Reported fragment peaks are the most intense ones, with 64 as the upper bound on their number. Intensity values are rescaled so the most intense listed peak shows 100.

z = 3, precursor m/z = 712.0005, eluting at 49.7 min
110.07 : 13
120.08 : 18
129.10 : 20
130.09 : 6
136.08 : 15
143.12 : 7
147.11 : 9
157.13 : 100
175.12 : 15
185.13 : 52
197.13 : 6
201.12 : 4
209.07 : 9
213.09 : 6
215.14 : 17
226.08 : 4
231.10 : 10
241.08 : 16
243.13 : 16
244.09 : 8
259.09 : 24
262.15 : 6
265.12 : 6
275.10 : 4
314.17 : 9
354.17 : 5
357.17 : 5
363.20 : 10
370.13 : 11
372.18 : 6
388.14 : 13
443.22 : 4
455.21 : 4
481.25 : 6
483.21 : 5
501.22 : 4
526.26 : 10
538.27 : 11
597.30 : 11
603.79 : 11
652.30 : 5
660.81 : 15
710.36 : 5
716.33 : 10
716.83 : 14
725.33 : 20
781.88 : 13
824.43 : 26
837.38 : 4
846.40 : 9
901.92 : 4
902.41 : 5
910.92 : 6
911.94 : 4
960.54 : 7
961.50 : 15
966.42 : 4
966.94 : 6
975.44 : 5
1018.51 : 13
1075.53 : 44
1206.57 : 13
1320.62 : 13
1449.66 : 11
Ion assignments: imm H = 110.07, imm Y = 136.08, a2 = 157.13, y1 = 175.12, b2 = 185.13, int. LE-28 = 215.14, int. EN-18 = 226.08, int. EE-28 = 231.10, int. EE-18 = 241.08, int. LE = 243.13, int. EN = 244.09, int. EE = 259.09, y2 = 262.15, int. YT = 265.12, b3 = 314.17, int. LEE-18 = 354.17, y3 = 363.20, int. EEE-18 = 370.13, int. LEE = 372.18, int. EEE = 388.14, b4 = 443.22, y8^2 = 481.25, int. LEEE = 501.22, y4 = 526.26, y10^2 = 538.27, y5 = 597.30, y11^2 = 603.79, y12-17^2 = 652.30, y12^2 = 660.81, y13-18^2 = 716.33, y13-17^2 = 716.83, y13^2 = 725.33, y14^2 = 781.88, y7 = 824.43, y15-18^2 = 837.38, y15^2 = 846.40, y16-18^2 = 901.92, y16-17^2 = 902.41, y16^2 = 910.92, y8 = 961.50, y17-17^2 = 966.94, y17^2 = 975.44, y9 = 1018.51, y10 = 1075.53, y11 = 1206.57, y12 = 1320.62, y13 = 1449.66
First choice: ALEEEIENMGGHLNAYTSR - high
Monoisotopic mass: 2132.9797 Da | Share of listed intensity explained: 85% | Precursor neutral mass: 2132.980 Da | Residues the ladder does not order: A1-L2, L13-N14

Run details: Enzyme used for proteolysis: trypsin. Tandem mass spectra were obtained by HCD.